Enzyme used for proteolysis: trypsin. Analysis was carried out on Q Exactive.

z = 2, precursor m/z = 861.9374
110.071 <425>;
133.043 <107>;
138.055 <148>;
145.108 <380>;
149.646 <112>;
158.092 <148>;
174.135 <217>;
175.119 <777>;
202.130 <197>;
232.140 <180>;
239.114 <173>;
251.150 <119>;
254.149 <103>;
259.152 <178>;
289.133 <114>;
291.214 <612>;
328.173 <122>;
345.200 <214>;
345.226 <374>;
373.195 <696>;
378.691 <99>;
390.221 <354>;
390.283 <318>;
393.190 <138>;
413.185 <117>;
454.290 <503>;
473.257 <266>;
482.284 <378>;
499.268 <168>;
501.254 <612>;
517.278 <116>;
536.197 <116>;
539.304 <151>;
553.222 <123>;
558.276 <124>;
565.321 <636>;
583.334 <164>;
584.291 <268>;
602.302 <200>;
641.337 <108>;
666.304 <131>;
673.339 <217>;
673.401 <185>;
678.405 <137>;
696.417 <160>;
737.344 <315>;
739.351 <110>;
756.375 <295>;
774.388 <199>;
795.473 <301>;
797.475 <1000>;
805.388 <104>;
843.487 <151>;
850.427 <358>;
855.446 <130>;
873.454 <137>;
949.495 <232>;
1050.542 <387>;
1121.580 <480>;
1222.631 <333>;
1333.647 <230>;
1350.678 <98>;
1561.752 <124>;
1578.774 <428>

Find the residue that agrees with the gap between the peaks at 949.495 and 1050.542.
The distance between the peaks is 101.047, which fits the residue mass of threonine (T), 101.048.

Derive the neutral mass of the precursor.
Neutral mass = 2 × (m/z − 1.00728) = 1721.860 Da.

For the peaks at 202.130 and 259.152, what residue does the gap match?
A gap of 57.022 fits glycine (G), residue mass 57.021.

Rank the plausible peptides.
[iTRAQ4plex]-GGNQTATVIALC[Carbamidomethyl]SMR, confident, 99%

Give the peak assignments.
133.04 is imm(C(cam)) | 145.11 is tag ion | 158.09 is y1-NH3 | 174.14 is a1 | 175.12 is y1 | 202.13 is b1 | 259.15 is b2 | 289.13 is y2-NH3 | 345.20 is a3 | 373.20 is b3 | 393.19 is y3 | 473.26 is a4 | 501.25 is b4 | 536.20 is y4-NH3 | 553.22 is y4 | 584.29 is b5-H2O | 602.30 is b5 | 666.30 is y5 | 673.34 is b6 | 737.34 is y6 | 756.38 is b7-H2O | 774.39 is b7 | 850.43 is y7 | 855.45 is b8-H2O | 873.45 is b8 | 949.50 is y8 | 1050.54 is y9 | 1121.58 is y10 | 1222.63 is y11 | 1350.68 is y12